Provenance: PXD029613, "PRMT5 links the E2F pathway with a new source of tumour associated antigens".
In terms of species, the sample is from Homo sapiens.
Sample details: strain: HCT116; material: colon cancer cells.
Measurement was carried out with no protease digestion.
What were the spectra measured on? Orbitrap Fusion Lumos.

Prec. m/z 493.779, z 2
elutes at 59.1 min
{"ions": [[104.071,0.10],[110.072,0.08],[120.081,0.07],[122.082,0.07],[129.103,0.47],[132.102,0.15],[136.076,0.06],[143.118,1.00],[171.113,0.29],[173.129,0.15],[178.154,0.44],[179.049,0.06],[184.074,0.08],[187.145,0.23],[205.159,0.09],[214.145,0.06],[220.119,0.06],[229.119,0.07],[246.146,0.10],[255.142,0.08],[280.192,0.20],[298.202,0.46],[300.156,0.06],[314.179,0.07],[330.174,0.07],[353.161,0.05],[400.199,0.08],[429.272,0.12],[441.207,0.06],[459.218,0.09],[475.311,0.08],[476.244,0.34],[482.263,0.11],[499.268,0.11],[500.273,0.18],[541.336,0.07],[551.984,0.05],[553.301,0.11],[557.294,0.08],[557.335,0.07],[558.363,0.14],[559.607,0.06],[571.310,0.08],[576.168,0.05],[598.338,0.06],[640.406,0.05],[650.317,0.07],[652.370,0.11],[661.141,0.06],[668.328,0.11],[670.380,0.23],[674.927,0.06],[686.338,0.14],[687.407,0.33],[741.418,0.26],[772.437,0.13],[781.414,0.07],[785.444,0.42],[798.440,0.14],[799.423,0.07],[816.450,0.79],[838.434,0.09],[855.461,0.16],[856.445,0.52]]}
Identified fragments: 132.102 [y1+ +L]; 246.146 [y2+ +N]; 558.363 [y5+ +KIA]; 687.407 [y6+ +E]; 816.450 [y7+ +E]; 171.113 [b2+ +GL]; 300.156 [b3+ +E]; 557.294 [b5+ +EK]; 670.380 [b6+ +I]; 741.418 [b7+ +A]; 855.461 [b8+ +N]; 229.119 [y2-NH3+]; 541.336 [y5-NH3+]; 798.440 [y7-H2O+]; 799.423 [y7-NH3+]; 652.370 [b6-H2O+]; 838.434 [b8-NH3+]; 143.118 [a2+]; 500.273 [int LEEK]
Best candidate: GLEEKIANL, confident, 99%
Modified residues: none
Matched intensity: 42%
Backbone bonds with an ion: 7 of 8
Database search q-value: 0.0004
Protein match: Protein S100-A14 (S100A14, Q9HCY8)
Order not fixed by the main ion series: G1-L2